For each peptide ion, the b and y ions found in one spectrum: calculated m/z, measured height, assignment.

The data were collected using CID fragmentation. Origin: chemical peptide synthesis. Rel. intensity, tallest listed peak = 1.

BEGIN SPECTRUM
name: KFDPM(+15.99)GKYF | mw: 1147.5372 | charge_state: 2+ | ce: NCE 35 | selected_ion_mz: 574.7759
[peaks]
244.629 <0.011> "b4^2+"
276.171 <0.053> "b2"
329.150 <0.295> "y2"
379.681 <0.021> "y6^2+"
391.198 <0.758> "b3"
410.705 <0.021> "b7^2+"
457.245 <0.021> "y3"
492.236 <0.705> "b8^2+"
510.728 <0.042> "y8^2+"
514.266 <0.063> "y4"
635.286 <0.074> "b5"
661.301 <0.011> "y5"
692.307 <0.053> "b6"
758.354 <1.000> "y6"
820.402 <0.389> "b7"
873.381 <0.126> "y7"
983.466 <0.021> "b8"
1020.450 <0.189> "y8"
END SPECTRUM

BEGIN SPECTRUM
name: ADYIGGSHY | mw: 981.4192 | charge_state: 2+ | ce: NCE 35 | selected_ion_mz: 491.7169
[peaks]
182.081 <0.030> "y1"
187.071 <0.040> "b2"
319.140 <0.020> "y2"
350.135 <0.210> "b3"
398.685 <0.190> "y7^2+"
401.180 <0.020> "b8^2+"
406.172 <0.020> "y3"
456.198 <0.020> "y8^2+"
463.194 <0.470> "y4"
520.215 <1.000> "y5"
577.262 <0.010> "b6"
633.299 <0.210> "y6"
796.362 <0.130> "y7"
801.353 <0.060> "b8"
END SPECTRUM

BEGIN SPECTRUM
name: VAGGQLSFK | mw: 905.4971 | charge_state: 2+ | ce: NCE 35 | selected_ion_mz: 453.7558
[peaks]
147.113 <0.010> "y1"
171.113 <0.230> "b2"
228.134 <0.020> "b3"
294.181 <0.020> "y2"
368.703 <0.020> "y7^2+"
381.213 <0.060> "y3"
404.222 <0.060> "y8^2+"
413.214 <0.020> "b5"
494.297 <0.040> "y4"
526.298 <0.030> "b6"
613.330 <0.010> "b7"
622.356 <0.020> "y5"
679.377 <0.040> "y6"
736.399 <1.000> "y7"
760.399 <0.020> "b8"
807.436 <0.170> "y8"
END SPECTRUM

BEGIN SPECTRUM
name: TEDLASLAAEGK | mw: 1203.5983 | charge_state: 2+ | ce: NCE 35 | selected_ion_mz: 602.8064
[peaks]
204.134 <0.080> "y2"
231.098 <0.260> "b2"
333.177 <0.110> "y3"
346.124 <0.280> "b3"
404.214 <0.350> "y4"
459.209 <0.220> "b4"
475.251 <0.360> "y5"
487.761 <0.010> "y10^2+"
530.246 <0.380> "b5"
552.283 <0.010> "y11^2+"
588.335 <0.210> "y6"
617.278 <0.060> "b6"
675.367 <0.900> "y7"
730.362 <0.100> "b7"
746.404 <0.790> "y8"
801.399 <0.190> "b8"
859.488 <0.200> "y9"
872.436 <0.080> "b9"
974.515 <1.000> "y10"
1001.479 <0.150> "b10"
1058.500 <0.020> "b11"
END SPECTRUM

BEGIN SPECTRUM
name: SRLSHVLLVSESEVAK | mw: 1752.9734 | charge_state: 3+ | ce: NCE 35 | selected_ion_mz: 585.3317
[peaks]
291.161 <0.080> "b5^2+"
317.218 <0.020> "y3"
340.696 <0.370> "b6^2+"
397.238 <0.710> "b7^2+"
444.257 <0.030> "b4"
446.261 <0.030> "y4"
453.780 <1.000> "b8^2+"
503.314 <0.400> "b9^2+"
533.293 <0.090> "y5"
537.806 <0.110> "y10^2+"
546.830 <0.160> "b10^2+"
581.315 <0.030> "b5"
611.351 <0.040> "b11^2+"
654.867 <0.060> "b12^2+"
662.336 <0.130> "y6"
680.384 <0.140> "b6"
719.388 <0.060> "b13^2+"
749.368 <0.560> "y7"
755.927 <0.040> "y14^2+"
768.923 <0.080> "b14^2+"
793.468 <0.070> "b7"
804.441 <0.050> "b15^2+"
848.436 <0.430> "y8"
906.552 <0.030> "b8"
961.520 <0.270> "y9"
1005.620 <0.010> "b9"
1074.604 <0.120> "y10"
END SPECTRUM